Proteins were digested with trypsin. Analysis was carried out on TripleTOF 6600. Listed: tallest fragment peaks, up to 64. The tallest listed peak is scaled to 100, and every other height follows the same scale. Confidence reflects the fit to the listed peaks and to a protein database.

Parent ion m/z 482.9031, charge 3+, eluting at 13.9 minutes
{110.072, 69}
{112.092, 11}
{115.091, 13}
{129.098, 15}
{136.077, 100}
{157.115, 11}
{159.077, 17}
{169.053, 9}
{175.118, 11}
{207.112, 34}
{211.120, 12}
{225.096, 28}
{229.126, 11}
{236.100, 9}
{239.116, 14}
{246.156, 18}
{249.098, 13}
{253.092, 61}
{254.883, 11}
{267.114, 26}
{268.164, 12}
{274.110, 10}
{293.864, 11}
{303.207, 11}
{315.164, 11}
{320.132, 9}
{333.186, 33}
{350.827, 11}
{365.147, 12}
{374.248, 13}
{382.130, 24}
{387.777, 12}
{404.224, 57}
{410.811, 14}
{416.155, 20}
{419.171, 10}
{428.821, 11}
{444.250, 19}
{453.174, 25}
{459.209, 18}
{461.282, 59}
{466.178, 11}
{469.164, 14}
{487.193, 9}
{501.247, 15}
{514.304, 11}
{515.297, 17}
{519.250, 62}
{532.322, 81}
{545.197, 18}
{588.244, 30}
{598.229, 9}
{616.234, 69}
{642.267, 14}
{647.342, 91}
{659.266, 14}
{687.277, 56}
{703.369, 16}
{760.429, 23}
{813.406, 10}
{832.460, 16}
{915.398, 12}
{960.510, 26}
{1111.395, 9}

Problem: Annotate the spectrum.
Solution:
m/z 110.072: H immonium
m/z 136.077: Y immonium
m/z 159.077: internal AS
m/z 207.112: a2+
m/z 225.096: internal DH-CO
m/z 253.092: internal DH
m/z 374.248: y3+
m/z 416.155: internal YDH
m/z 444.250: y4-NH3+
m/z 453.174: internal DHEA
m/z 461.282: y4+
m/z 487.193: b4+
m/z 514.304: y5-H2O+
m/z 515.297: y5-NH3+
m/z 532.322: y5+
m/z 545.197: internal YDHE
m/z 588.244: a5+
m/z 598.229: b5-H2O+
m/z 616.234: b5+
m/z 647.342: y6+
m/z 687.277: b6+
m/z 760.429: y7+
m/z 915.398: b8+
m/z 960.510: y9+

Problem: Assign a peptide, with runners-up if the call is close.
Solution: AYDHEAIDASARK
Reliability: 99%

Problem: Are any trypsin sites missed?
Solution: Yes; the enzyme missed 1, after R12.

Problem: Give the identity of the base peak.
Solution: m/z 136.077 is Y immonium: the immonium ion of tyrosine.